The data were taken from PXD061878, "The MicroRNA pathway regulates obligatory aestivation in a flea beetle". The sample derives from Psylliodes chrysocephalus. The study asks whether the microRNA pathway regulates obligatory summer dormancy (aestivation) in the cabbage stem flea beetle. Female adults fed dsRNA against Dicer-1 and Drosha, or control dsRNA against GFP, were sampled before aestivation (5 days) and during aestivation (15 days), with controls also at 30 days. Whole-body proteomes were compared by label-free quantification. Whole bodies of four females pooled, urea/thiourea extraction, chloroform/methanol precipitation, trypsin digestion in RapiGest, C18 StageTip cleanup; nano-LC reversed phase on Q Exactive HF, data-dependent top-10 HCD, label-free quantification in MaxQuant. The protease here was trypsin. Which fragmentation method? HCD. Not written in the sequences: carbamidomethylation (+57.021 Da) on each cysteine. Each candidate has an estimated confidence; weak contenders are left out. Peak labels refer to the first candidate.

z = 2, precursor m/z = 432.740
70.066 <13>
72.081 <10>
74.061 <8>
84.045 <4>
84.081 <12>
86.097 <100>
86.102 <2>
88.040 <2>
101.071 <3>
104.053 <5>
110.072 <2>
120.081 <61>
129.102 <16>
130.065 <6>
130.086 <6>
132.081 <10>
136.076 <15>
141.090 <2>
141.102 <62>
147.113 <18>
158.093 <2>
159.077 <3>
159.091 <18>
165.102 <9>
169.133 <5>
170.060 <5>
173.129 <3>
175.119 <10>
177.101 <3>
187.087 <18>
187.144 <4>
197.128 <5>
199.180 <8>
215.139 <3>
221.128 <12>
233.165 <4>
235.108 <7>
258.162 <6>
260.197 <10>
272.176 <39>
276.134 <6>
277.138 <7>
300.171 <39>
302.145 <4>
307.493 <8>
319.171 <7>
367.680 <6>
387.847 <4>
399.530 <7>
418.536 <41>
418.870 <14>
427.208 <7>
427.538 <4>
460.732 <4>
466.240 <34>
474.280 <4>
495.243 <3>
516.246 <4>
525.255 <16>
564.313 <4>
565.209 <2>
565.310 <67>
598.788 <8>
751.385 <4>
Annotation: 72.081 (imm V); 86.097 (imm L/I); 120.081 (imm F); 158.093 (y1-NH3); 159.091 (imm W); 175.119 (y1); 235.108 (int FS); 272.176 (a2); 300.171 (b2); 302.145 (y3-NH3); 319.171 (y3); 466.240 (y4); 565.310 (y5); 751.385 (y6)
Best candidate: LWVFSGR - firm, 99%
Mods: none; Theoretical neutral mass: 863.4654 Da; Explained intensity: 48%; Bond coverage: 5 of 6; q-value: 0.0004; Order not fixed by the main ion series: S5-G6